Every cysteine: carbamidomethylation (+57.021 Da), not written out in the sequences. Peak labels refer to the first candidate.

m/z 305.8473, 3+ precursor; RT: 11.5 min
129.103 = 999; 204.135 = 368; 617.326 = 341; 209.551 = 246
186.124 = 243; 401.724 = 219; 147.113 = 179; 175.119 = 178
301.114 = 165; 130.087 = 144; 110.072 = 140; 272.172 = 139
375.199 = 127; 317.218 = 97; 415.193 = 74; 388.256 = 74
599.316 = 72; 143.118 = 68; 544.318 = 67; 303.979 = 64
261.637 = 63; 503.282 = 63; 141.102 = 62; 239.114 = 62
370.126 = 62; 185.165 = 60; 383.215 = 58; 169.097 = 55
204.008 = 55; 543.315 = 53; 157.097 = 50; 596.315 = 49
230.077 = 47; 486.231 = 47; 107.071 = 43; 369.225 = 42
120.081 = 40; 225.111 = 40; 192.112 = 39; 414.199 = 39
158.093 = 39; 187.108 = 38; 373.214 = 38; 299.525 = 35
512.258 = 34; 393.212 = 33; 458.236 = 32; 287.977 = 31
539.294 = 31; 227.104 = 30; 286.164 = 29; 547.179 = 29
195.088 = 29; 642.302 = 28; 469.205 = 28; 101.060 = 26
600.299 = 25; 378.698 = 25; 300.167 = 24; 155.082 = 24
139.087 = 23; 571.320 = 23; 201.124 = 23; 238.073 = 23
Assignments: 129.103 = y1-H2O, 130.087 = y1-NH3, 141.102 = b3-H2O++, 143.118 = a2, 147.113 = y1, 186.124 = y2-H2O, 187.108 = y2-NH3, 204.135 = y2, 300.167 = internal-GKN, 301.114 = internal-NDA, 317.218 = y3, 373.214 = y7++, 388.256 = y4, 393.212 = y8-NH3++, 401.724 = y8++, 414.199 = internal-NDAI, 415.193 = internal-GKND, 503.282 = y5, 571.320 = a6, 599.316 = b6, 600.299 = y6-NH3, 617.326 = y6
ID: IGKNDAIGK
Reliability: very high, 99%
Mods: none
Precursor mass error: +1.7 ppm
Protein: Synaptotagmin-1 (Syt1, P46096)
Location: 367-375
Protein's organism: Mus musculus
Stretches of unproven order: none

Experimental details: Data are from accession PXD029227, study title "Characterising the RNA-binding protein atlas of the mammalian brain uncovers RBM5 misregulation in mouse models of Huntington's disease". This one is from Mus musculus. The study develops brain-pCLAP, a UV cross-linking and oligo(dT) pull-down workflow that identifies RNA-binding proteins and their RNA-binding regions in mouse brain. In these runs, one hemisphere of each wild-type mouse brain was UV cross-linked and the other was left un-cross-linked as background control. Four mice were used. The sample: material: brain hemisphere dissociated cells; genotype: wild type (R6/2 littermate); treatment: UV cross-linked (254 nm); extract: oligo(dT) pull-down of RNA-bound peptides; method: Q Exactive HF, C18 nanoLC, DDA. Digestion protease: trypsin. Frag. method: HCD.